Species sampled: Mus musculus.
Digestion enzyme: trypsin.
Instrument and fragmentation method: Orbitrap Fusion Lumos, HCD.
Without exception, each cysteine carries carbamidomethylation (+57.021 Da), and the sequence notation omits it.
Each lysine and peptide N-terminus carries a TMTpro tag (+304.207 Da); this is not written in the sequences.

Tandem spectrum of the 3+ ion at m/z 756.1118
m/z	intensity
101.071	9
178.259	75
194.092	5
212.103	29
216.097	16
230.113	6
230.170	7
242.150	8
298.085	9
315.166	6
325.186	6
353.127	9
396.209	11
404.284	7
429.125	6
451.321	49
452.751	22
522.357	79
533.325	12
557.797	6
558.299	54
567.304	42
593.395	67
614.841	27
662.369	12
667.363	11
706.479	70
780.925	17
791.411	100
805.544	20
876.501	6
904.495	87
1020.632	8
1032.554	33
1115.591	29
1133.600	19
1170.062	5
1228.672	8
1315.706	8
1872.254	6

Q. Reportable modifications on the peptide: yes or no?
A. No reportable modification.

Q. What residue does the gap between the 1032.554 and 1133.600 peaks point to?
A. Observed 101.046, residue mass 101.048, matched to threonine (T).

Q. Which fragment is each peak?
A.
ion	m/z
b4	791.411
b5	904.495
y2	522.357
y4	706.479
y3	593.395
y1	451.321
b6	1032.554
b7-H2O	1115.591
QT-H2O internal	212.103
y5	805.544
b7	1133.600
SQ internal	216.097
b2	533.325
b3	662.369
immonium Q	101.071
y7	1020.632
b8-H2O	1228.672
IQ internal	242.150
b9-H2O	1315.706
b1	404.284
a5	876.501
QT internal	230.113
SQV internal	315.166

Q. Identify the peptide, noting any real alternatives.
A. VEEEIQTLSQVLAAK
Estimated confidence: firm, 99%

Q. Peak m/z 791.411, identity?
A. It is b4 at m/z 791.411: the first 4 residues (VEEE), charge 1+.

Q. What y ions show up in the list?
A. y1, y2, y3, y4, y5 and y7.

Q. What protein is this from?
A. Tumor protein D52 (Tpd52, Q62393), residues 85 to 99.